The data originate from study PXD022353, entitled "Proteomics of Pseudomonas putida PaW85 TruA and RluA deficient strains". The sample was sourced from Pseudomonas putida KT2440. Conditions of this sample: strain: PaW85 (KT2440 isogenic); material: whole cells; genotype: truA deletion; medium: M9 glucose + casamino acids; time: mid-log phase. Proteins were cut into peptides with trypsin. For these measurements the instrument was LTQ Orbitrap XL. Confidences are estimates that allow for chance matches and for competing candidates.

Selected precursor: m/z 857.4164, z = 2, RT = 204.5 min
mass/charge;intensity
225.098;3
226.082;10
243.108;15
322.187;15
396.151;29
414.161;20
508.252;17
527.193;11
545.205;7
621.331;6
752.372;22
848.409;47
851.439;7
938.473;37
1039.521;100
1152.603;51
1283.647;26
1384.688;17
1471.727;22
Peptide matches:
#1 QNSTMITSVMLGEFR (tentative)
#2 QNSTMLTSVMLGEFR (tentative)
I/L variants: identical fragment masses.
Matched peaks for the leading candidate: y2 322.187, y4 508.252, y5 621.331, y6 752.372, y7 851.439, y8 938.473, y9 1039.521, y10 1152.603, y11 1283.647, y12 1384.688, y13 1471.727, b2 243.108, b2-18 225.098, b2-17 226.082, b4-17 414.161, b5-17 545.205, prec-18(2+) 848.409